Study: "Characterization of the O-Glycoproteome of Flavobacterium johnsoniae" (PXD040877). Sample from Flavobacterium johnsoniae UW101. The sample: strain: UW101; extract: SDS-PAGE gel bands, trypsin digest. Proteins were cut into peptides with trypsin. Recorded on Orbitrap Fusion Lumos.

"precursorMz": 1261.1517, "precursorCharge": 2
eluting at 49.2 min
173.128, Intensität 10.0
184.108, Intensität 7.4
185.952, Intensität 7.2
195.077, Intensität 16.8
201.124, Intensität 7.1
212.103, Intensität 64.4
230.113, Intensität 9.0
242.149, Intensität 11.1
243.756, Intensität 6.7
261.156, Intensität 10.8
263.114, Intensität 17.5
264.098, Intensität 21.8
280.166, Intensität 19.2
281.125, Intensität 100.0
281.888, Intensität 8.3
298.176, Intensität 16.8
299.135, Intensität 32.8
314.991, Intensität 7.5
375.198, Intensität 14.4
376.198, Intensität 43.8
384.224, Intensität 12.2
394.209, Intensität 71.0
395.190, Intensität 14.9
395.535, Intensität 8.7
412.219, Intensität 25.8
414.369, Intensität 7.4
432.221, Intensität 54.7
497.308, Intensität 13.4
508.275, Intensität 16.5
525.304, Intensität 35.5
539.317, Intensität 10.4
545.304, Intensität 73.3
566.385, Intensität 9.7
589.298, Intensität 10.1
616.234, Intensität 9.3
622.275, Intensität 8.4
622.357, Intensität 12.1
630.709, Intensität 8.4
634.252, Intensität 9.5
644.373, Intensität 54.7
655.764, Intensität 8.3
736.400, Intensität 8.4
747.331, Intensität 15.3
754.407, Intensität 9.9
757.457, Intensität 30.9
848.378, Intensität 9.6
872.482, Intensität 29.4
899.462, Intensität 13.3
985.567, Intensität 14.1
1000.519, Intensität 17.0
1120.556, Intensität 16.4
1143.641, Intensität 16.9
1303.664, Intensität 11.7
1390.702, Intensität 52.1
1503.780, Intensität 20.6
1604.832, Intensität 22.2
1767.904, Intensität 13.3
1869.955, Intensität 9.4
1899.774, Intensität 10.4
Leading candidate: NPSIIQTYTISC(cam)SALDIVLGNNK (prob. 0.99)
Modifications: carbamidomethylation on C12
Elemental formula: C109H181N29O37S
Theoretical neutral mass: 2520.2894 Da
Mass error: -0.2 ppm
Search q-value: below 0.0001
Observed mass: 2520.289 Da
Stretches of unproven order: N1-P2, Q6-T7, S13-A14, N22-K23
Fragment annotation: {"173.128": "internal-SI-CO", "184.108": "a2", "195.077": "b2-NH3", "201.124": "internal-SI", "212.103": "b2", "230.113": "internal-QT", "242.149": "internal-IQ", "261.156": "y2", "280.166": "internal-PSI-H2O", "281.125": "b3-H2O", "298.176": "internal-PSI", "299.135": "b3", "375.198": "y3", "384.224": "a4", "394.209": "b4-H2O", "395.190": "b4-NH3", "412.219": "b4", "432.221": "y4", "497.308": "a5", "508.275": "b5-NH3", "525.304": "b5", "539.317": "internal-PSIIQ", "545.304": "y5", "644.373": "y6", "736.400": "b7-H2O", "754.407": "b7", "757.457": "y7", "872.482": "y8", "899.462": "b8-H2O", "985.567": "y9", "1000.519": "b9-H2O", "1143.641": "y11", "1303.664": "y12", "1390.702": "y13", "1503.780": "y14", "1604.832": "y15", "1767.904": "y16"}